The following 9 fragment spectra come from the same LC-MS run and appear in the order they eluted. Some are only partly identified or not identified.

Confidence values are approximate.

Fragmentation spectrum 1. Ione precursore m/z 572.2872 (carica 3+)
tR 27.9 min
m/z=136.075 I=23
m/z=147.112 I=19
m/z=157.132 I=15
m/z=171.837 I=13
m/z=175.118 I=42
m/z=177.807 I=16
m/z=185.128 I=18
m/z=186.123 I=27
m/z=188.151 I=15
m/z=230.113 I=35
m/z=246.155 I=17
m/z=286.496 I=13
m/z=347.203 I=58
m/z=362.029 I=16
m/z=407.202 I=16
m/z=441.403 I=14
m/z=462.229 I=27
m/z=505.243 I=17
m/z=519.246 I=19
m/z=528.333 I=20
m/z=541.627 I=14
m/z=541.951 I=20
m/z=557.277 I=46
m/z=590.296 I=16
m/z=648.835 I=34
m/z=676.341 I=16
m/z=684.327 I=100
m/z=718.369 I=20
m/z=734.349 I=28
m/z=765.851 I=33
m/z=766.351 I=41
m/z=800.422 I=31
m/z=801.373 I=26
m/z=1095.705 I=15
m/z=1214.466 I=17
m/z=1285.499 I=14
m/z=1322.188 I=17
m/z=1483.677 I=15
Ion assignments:
mz,ion
175.118,y1+ +R
246.155,y2+ +A
347.203,y3+ +T
462.229,y4+ +D
800.422,y7+ +PQL
648.835,y12++
684.327,b12++
718.369,y13-NH3++
ID: TC(cam)RPDRGAPQLDTAR with an M+1 precursor - good
Calculated monoisotopic mass: 1712.8376 Da; Precursor neutral mass: 1713.840 Da (M+1 peak); Order not shown by the fragments: T1-R3, P4-A8, P9-L11

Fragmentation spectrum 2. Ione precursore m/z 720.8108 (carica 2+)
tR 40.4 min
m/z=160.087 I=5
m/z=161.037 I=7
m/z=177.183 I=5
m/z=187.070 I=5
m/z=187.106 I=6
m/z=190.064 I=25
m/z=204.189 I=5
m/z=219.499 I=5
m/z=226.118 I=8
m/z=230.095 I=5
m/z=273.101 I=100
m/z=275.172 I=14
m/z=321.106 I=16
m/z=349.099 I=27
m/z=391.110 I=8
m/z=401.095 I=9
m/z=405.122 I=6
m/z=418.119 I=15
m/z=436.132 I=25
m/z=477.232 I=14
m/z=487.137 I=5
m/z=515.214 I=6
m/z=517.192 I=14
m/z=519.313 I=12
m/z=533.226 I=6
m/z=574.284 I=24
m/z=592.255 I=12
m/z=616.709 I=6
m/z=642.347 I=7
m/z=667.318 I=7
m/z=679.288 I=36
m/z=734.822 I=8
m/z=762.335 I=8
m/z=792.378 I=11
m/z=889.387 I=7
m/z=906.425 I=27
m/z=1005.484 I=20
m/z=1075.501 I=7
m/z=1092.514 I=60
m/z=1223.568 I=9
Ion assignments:
mz,ion
275.172,y2+ +KQ
477.232,y4+ +SD
592.255,y5+ +D
679.288,y6+ +S
792.378,y7+ +L
906.425,y8+ +N
1005.484,y9+ +V
1092.514,y10+ +S
1223.568,y11+ +M
349.099,b2+ +(cam)-C(cam)M
436.132,b3+ +S
762.335,b6+ +VNL
889.387,y8-NH3+
1075.501,y10-NH3+
418.119,b3-H2O+
517.192,b4-H2O+
190.064,a1+
321.106,a2+
187.106,internal SV
405.122,internal SDSD
ID: (cam)-C(cam)MSVNLSDSDKQ - fair
Precursor neutral mass: 1439.607 Da

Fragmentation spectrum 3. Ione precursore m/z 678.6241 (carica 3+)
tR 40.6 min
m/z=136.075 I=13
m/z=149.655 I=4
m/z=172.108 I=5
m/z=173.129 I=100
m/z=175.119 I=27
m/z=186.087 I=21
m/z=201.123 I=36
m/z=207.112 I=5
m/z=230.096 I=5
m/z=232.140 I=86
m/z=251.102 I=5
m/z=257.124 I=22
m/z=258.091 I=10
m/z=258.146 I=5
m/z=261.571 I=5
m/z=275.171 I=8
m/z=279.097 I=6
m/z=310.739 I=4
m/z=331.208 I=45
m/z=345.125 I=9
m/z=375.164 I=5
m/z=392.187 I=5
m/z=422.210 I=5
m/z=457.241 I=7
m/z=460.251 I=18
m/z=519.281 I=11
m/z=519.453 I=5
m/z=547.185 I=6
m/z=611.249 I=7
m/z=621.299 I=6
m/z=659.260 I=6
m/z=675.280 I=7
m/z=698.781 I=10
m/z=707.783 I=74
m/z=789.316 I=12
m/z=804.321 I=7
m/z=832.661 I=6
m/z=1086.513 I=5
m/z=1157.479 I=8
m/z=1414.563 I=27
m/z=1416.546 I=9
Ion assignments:
mz,ion
175.119,y1+ +R
232.140,y2+ +G
331.208,y3+ +V
460.251,y4+ +E
375.164,y6++ +EC(cam)
659.260,y11++
789.316,y13++ +YP
201.123,b2+ +SL
258.146,b3+ +G
457.241,b5+ +QA
1414.563,b13+
707.783,b13++
698.781,b13-H2O++
173.129,a2+
186.087,internal GQ
257.124,internal GQA
136.075,imm(Y)
ID: SLGQAYPC(triox)SSDKEC(cam)EVGR - fair
Precursor neutral mass: 2032.850 Da

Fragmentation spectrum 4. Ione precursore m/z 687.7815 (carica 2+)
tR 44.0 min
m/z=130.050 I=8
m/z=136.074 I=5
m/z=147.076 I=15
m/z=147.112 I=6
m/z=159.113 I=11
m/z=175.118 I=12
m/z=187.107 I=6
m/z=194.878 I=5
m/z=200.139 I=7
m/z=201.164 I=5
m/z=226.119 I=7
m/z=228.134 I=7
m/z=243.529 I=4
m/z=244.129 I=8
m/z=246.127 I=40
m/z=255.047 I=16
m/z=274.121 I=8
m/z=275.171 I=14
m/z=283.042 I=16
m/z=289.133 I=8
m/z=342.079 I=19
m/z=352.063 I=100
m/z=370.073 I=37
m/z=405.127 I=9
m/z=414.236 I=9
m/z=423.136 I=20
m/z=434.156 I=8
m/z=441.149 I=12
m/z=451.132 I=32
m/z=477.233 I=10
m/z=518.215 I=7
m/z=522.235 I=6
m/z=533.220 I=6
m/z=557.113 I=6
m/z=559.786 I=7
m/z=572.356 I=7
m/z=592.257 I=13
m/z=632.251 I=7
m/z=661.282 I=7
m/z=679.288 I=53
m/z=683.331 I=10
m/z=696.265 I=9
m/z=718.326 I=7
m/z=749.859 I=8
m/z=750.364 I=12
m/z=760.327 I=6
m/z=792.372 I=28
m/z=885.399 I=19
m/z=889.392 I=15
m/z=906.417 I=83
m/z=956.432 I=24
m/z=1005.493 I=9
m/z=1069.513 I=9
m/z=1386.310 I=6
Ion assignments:
mz,ion
147.076,y1+ +Q
275.171,y2+ +K
477.233,y4+ +SD
592.257,y5+ +D
679.288,y6+ +S
792.372,y7+ +L
906.417,y8+ +N
283.042,b2+ +C(triox)M
370.073,b3+ +S
696.265,b6+ +VNL
130.050,y1-NH3+
661.282,y6-H2O+
889.392,y8-NH3+
352.063,b3-H2O+
451.132,b4-H2O+
255.047,a2+
342.079,a3+
159.113,internal SV-CO
187.107,internal SV
200.139,internal NL-CO
228.134,internal NL
244.129,internal DK
405.127,internal SDSD
414.236,internal SVNL
ID: C(triox)MSVNLSDSDKQ - good
Calculated monoisotopic mass: 1373.5439 Da; Precursor neutral mass: 1373.548 Da; Order not shown by the fragments: C1-M2, S9-D10

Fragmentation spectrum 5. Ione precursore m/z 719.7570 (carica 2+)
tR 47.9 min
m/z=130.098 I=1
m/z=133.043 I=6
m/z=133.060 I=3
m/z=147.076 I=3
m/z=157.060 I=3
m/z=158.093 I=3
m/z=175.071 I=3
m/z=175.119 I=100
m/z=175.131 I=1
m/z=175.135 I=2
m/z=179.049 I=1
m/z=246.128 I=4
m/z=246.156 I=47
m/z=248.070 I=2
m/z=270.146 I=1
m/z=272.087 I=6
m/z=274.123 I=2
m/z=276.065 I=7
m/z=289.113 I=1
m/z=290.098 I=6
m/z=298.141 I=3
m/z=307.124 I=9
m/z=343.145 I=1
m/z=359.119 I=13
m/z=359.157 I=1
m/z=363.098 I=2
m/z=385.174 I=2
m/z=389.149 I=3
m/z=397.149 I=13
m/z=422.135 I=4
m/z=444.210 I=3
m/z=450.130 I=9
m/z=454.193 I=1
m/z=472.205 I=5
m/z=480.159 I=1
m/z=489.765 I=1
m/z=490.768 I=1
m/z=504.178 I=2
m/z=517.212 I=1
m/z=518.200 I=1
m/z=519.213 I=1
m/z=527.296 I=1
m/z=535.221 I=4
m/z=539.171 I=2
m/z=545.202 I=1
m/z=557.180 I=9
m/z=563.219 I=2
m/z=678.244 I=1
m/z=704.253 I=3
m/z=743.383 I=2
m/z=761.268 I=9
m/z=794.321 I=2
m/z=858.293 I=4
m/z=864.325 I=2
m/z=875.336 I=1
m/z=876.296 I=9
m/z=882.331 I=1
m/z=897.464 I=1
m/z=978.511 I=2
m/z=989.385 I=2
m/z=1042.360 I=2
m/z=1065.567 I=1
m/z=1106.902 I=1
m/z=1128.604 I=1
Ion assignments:
mz,ion
175.119,y1+ +R
246.156,y2+ +A
397.149,y3+ +C(triox)
557.180,y4+ +C(cam)
704.253,y5+ +F
761.268,y6+ +G
876.296,y7+ +D
989.385,y8+ +I
175.071,b2+ +SS
290.098,b3+ +D
450.130,b4+ +C(cam)
563.219,b5+ +I
678.244,b6+ +D
882.331,b8+ +GF
1042.360,b9+ +C(cam)
158.093,y1-NH3+
539.171,y4-H2O+
858.293,y7-H2O+
157.060,b2-H2O+
272.087,b3-H2O+
545.202,b5-H2O+
864.325,b8-H2O+
147.076,a2+
422.135,a4+
535.221,a5+
246.128,internal C(cam)I-CO
248.070,internal DC(cam)-CO
274.123,internal C(cam)I
276.065,internal DC(cam)
363.098,internal SDC(cam)
389.149,internal DC(cam)I
504.178,internal DC(cam)ID
133.043,imm(C(cam))
ID: SSDC(cam)IDGFC(cam)C(triox)AR - good
Calculated monoisotopic mass: 1437.4959 Da; Precursor neutral mass: 1437.499 Da; Order not shown by the fragments: none

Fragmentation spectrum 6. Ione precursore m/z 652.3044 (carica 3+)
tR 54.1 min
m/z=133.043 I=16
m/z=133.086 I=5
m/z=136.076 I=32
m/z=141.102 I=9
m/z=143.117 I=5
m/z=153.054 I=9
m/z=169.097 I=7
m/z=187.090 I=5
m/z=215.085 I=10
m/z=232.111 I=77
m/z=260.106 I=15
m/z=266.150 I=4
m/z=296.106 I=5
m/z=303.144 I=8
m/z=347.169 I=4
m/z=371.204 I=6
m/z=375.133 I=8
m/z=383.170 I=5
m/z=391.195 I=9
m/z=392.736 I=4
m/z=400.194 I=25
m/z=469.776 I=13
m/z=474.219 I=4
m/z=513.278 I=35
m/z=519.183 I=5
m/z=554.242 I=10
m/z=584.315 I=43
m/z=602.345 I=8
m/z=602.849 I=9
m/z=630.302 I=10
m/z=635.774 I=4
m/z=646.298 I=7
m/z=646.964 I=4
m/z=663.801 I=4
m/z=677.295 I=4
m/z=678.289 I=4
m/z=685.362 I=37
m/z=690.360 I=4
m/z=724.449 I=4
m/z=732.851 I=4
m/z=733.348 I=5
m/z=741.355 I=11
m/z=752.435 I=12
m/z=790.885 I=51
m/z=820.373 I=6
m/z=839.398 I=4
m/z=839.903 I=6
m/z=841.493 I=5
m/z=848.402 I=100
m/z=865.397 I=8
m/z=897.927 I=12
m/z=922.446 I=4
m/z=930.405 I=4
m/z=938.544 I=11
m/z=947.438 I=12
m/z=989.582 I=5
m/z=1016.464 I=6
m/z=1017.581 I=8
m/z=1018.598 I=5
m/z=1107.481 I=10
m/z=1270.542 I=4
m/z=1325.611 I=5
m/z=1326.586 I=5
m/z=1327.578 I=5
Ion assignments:
mz,ion
400.194,y4+
513.278,y5+ +L
584.315,y6+ +A
685.362,y7+ +T
1325.611,y12+
741.355,y13++ +R
790.885,y14++ +V
848.402,y15++ +D
897.927,y16++ +V
260.106,b2+ +C(cam)V
375.133,b3+ +D
630.302,b5+ +VR
947.438,b8+ +PGY
474.219,b8++
1107.481,b9+ +C(cam)
554.242,b9++
1270.542,b10+ +Y
635.774,b10++
383.170,y4-NH3+
732.851,y13-NH3++
839.398,y15-H2O++
930.405,b8-NH3+
677.295,b11-H2O++
133.043,a1+
232.111,a2+
646.298,parent-H2O+++
371.204,internal DVR
136.076,imm(Y)
733.348,y13-NH3++ 13C
839.903,y15-H2O++ 13C
ID: C(cam)VDVRPGYC(cam)YTALAN(-nh3)GR - fair
Precursor neutral mass: 1953.891 Da

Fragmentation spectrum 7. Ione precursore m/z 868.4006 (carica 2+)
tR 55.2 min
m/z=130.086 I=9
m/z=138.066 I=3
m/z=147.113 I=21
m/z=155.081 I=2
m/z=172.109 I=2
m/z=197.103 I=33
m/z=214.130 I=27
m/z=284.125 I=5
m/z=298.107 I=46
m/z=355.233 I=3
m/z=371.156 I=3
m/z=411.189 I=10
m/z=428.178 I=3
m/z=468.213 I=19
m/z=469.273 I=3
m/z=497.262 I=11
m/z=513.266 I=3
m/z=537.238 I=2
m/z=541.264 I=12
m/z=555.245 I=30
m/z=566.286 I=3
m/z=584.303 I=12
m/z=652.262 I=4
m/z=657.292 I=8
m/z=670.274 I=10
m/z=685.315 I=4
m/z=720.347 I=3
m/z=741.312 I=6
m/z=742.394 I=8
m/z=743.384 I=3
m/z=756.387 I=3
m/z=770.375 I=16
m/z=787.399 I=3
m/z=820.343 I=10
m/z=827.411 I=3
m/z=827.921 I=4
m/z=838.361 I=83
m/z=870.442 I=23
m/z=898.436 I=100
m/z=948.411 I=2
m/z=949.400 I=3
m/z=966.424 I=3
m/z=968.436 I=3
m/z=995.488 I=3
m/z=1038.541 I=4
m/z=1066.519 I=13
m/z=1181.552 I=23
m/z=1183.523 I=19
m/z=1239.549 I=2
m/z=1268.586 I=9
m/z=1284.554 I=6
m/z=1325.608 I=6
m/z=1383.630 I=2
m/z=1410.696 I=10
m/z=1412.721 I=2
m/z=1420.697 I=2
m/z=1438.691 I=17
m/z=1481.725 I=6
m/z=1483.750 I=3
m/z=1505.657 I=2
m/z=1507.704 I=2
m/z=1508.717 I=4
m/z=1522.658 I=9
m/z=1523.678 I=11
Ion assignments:
mz,ion
147.113,y1+ +K
298.107,y2+ +C(triox)
411.189,y3+ +L
468.213,y4+ +G
555.245,y5+ +S
670.274,y6+ +D
741.312,y7+ +A
371.156,y7++
838.361,y8+ +P
966.424,y9+ +Q
1522.658,y13+
214.130,b2+ +GR
497.262,b4+ +PW
657.292,b5+ +C(cam)
770.375,b6+ +L
898.436,b7+ +Q
995.488,b8+ +P
1066.519,b9+ +A
1181.552,b10+ +D
1268.586,b11+ +S
1325.608,b12+ +G
1438.691,b13+ +L
130.086,y1-NH3+
537.238,y5-H2O+
652.262,y6-H2O+
948.411,y9-H2O+
949.400,y9-NH3+
197.103,b2-NH3+
870.442,a7+
1410.696,a13+
284.125,internal PAD
428.178,internal PADSG
541.264,internal PADSGL
685.315,internal PWC(cam)LQ
ID: GRPWC(cam)LQPADSGLC(triox)K - good
Calculated monoisotopic mass: 1734.7818 Da; Precursor neutral mass: 1734.787 Da; Order not shown by the fragments: G1-R2, P3-W4

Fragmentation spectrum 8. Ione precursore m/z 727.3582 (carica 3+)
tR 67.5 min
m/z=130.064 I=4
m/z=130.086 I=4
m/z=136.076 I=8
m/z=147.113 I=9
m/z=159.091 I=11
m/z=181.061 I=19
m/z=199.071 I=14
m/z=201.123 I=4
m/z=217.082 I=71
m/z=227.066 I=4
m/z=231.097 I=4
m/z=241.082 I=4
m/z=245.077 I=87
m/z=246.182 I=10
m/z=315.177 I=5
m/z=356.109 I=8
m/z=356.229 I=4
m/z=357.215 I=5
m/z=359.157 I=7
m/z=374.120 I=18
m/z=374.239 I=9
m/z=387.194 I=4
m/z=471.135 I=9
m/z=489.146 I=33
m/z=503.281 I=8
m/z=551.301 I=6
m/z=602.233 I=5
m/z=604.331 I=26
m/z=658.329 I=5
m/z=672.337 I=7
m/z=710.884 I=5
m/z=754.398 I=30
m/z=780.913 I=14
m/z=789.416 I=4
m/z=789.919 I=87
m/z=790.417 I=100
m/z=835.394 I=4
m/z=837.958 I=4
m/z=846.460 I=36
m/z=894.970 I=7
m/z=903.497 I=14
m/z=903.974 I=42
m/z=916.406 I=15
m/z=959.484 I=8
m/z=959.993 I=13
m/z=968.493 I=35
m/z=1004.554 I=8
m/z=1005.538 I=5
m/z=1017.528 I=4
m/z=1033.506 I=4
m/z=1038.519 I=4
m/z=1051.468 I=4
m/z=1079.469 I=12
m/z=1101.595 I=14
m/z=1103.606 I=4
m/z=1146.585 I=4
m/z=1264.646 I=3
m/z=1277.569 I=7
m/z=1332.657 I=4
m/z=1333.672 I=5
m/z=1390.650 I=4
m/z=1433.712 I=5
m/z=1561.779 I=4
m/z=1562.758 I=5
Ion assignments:
mz,ion
147.113,y1+ +K
246.182,y2+ +V
374.239,y3+ +Q
503.281,y4+ +E
604.331,y5+ +T
790.417,y6+ +W
903.497,y7+ +L
1101.595,y9+ +PT
551.301,y9++
710.884,y11++ +RY
754.398,y12++ +S
789.919,y13++ +A
846.460,y14++ +I
903.974,y15++ +D
968.493,y16++ +E
245.077,b2+ +DE
374.120,b3+ +E
489.146,b4+ +D
602.233,b5+ +I
916.406,b8+ +ASR
1079.469,b9+ +Y
1277.569,b11+ +PT
1390.650,b12+ +L
130.086,y1-NH3+
356.229,y3-H2O+
357.215,y3-NH3+
387.194,y6-NH3++
780.913,y13-H2O++
894.970,y15-H2O++
959.484,y16-H2O++
227.066,b2-H2O+
356.109,b3-H2O+
471.135,b4-H2O+
217.082,a2+
1051.468,a9+
231.097,internal TE
315.177,internal ASR
359.157,internal TEQ
136.076,imm(Y)
159.091,imm(W)
959.993,y16-H2O++ 13C
ID: DEEDIASRYPTLWTEQVK - firm
Calculated monoisotopic mass: 2179.0433 Da; Precursor neutral mass: 2179.053 Da; Order not shown by the fragments: D1-E2, P10-T11

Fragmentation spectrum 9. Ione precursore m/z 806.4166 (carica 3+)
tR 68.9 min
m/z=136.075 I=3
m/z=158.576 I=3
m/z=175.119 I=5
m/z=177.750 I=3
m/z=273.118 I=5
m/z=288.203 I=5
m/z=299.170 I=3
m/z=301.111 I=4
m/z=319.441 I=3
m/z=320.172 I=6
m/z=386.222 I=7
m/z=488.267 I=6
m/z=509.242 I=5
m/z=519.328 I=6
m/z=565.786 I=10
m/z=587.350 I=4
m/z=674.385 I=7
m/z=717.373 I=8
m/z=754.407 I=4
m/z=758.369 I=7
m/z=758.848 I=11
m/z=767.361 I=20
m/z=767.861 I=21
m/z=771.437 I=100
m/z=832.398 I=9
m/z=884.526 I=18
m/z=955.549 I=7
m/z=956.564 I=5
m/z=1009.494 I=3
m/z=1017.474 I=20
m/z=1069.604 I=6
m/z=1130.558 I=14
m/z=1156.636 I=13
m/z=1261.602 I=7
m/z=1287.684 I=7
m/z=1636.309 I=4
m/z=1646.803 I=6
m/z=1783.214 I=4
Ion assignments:
mz,ion
175.119,y1+ +R
288.203,y2+ +L
587.350,y5+ +GLE
674.385,y6+ +S
771.437,y7+ +P
386.222,y7++
884.526,y8+ +L
955.549,y9+ +A
1069.604,y10+ +N
1156.636,y11+ +S
1287.684,y12+ +M
320.172,b2+ +RY
488.267,b4+ +PA
717.373,b7+ +TGA
832.398,b8+ +N(deam)
1017.474,b10+ +GQ
509.242,b10++
1130.558,b11+ +L
565.786,b11++
1261.602,b12+ +M
767.361,b15++ +SNA
1646.803,b16+ +L
754.407,y7-NH3+
758.848,b15-NH3++
273.118,internal SNA
299.170,internal GQL
136.075,imm(Y)
767.861,b15++ 13C
ID: RYPATGAN(deam)GQLMSNALPSGLELR - firm
Calculated monoisotopic mass: 2416.2169 Da; Precursor neutral mass: 2416.228 Da; Order not shown by the fragments: R1-Y2, P3-A4, T5-A7, G9-Q10, G19-E21

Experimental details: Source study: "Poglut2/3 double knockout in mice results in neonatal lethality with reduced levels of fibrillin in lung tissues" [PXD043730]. Taxon: Mus musculus. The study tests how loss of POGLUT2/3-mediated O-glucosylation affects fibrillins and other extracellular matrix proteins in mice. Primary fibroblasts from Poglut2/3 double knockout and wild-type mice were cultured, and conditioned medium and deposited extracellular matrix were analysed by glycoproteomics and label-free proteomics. Proteins were subjected to digestion with trypsin. Fragmentation by HCD; spectra measured on Q Exactive.